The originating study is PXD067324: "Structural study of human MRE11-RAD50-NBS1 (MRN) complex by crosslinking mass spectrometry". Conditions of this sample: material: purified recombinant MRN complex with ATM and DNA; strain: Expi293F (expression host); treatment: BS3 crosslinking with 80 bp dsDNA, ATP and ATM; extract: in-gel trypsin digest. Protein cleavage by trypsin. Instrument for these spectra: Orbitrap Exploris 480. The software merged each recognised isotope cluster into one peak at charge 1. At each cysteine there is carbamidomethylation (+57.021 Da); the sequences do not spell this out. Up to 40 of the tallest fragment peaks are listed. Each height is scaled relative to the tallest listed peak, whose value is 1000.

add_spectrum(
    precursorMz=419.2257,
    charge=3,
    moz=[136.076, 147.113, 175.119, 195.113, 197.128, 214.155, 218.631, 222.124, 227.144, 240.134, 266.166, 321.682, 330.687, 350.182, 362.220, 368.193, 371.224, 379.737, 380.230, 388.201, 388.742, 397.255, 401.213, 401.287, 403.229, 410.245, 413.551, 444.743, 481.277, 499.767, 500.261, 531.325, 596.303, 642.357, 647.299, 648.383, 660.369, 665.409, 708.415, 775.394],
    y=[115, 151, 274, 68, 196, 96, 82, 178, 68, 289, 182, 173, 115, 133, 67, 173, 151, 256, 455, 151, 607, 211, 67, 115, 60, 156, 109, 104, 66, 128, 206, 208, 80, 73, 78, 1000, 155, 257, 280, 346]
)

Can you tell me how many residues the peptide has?
Residues: 10.

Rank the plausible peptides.
(pyro)-QKQIDEIRDK
Conf.: confident, 99%

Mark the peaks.
147.113 y_1; 222.124 b_2-18; 240.134 b_2; 266.166 y_4^2; 321.682 y_5-18^2; 330.687 y_5^2; 350.182 b_3-18; 368.193 b_3; 388.201 y_6^2; 401.213 y_3-17; 413.551 parent-17^3; 444.743 y_7^2; 481.277 b_4; 499.767 y_8-18^2; 500.261 y_8-17^2; 531.325 y_4; 596.303 b_5; 642.357 y_5-18; 660.369 y_5; 775.394 y_6